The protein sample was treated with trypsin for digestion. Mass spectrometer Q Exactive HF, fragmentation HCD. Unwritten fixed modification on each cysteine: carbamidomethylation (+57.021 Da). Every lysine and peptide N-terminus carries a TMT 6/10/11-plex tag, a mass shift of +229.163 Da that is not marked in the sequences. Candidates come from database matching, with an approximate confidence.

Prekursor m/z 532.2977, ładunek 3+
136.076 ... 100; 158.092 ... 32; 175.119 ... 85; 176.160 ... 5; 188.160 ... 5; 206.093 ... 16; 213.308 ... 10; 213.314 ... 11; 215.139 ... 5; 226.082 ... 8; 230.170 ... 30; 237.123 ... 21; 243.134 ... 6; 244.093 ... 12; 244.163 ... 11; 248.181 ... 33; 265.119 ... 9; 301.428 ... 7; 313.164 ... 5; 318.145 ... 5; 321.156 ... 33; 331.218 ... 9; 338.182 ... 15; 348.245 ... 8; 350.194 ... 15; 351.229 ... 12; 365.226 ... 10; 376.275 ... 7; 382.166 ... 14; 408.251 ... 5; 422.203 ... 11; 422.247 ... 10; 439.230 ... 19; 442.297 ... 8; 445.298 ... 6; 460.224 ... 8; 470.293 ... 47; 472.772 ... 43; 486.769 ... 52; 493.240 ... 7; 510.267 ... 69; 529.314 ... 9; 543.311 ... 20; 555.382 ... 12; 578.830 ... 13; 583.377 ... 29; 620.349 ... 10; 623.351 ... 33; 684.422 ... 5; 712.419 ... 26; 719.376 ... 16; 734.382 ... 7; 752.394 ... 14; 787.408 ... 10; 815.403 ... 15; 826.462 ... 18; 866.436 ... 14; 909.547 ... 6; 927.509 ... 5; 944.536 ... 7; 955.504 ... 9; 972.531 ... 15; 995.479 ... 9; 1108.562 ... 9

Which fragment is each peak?
175.119: y1, 338.182: y2, 439.230: y3, 510.267: y4, 623.351: y5, 752.394: y6, 866.436: y7, 995.479: y8, 1108.562: y9, 331.218: b1, 244.163: b2^2+, 365.226: b4^2+, 422.247: b5^2+, 972.531: b6, 486.769: b6^2+, 543.311: b7^2+, 578.830: b8^2+, 158.092: y1-NH3, 321.156: y2-NH3, 422.203: y3-NH3, 493.240: y4-NH3, 734.382: y6-H2O, 470.293: b2-NH3, 583.377: b3-NH3, 712.419: b4-NH3, 826.462: b5-NH3, 955.504: b6-NH3, 620.349: b9-H2O^2+, 944.536: a6, 215.139: internal LE-CO, 226.082: internal EN-H2O, 237.123: internal TY-CO, 243.134: internal LE, 244.093: internal EN, 265.119: internal TY, 136.076: Y immonium, 230.170: intact tag

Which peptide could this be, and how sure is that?
TRLENEIATYR
Match confidence: 0.99

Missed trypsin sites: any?
1 left uncut: after R2.

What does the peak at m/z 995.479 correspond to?
Assignment for m/z 995.479: y8, i.e. the last 8 residues (ENEIATYR), charge 1+.